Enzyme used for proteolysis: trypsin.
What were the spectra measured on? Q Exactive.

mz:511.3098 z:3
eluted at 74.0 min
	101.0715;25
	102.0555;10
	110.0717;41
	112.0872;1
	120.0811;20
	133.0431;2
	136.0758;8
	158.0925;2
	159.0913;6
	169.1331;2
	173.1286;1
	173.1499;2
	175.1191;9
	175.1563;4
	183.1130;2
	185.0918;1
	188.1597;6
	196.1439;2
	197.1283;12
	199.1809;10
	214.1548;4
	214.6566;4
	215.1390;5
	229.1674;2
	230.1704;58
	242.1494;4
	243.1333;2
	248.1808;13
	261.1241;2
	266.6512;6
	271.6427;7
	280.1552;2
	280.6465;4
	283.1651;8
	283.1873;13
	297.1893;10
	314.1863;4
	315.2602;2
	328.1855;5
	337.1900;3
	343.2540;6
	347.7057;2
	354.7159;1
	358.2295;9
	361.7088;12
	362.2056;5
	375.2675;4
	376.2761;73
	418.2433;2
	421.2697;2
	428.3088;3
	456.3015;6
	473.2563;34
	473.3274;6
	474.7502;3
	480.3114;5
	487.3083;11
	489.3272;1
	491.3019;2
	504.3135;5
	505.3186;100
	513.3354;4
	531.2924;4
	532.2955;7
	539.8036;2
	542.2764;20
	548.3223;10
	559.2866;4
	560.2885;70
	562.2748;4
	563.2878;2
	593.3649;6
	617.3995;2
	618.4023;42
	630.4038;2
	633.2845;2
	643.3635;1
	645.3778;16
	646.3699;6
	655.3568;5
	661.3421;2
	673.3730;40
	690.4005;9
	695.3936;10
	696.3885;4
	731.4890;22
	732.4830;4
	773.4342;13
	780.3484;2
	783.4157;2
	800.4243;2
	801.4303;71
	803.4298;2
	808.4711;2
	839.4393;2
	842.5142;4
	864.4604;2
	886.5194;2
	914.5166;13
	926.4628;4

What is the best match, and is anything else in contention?
  [TMT6plex]-QDSLQLIEK[TMT6plex] | 99%

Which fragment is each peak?
376.28 -> y1 | 505.32 -> y2 | 618.40 -> y3 | 731.49 -> y4 | 358.23 -> b1 | 473.26 -> b2 | 560.29 -> b3 | 673.37 -> b4 | 801.43 -> b5 | 914.52 -> b6 | 487.31 -> y2-18 | 842.51 -> y5-17 | 421.27 -> y5-18^2 | 542.28 -> b3-18 | 655.36 -> b4-18 | 783.42 -> b5-18 | 532.30 -> a3 | 645.38 -> a4 | 773.43 -> a5 | 886.52 -> a6 | 214.15 -> int. LQ-28 | 215.14 -> int. IE-28 | 242.15 -> int. LQ | 243.13 -> int. IE | 101.07 -> imm Q | 102.06 -> imm E | 230.17 -> intact tag

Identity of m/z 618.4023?
The ion y3 accounts for m/z 618.4023: the last 3 residues (IEK), charge 1+.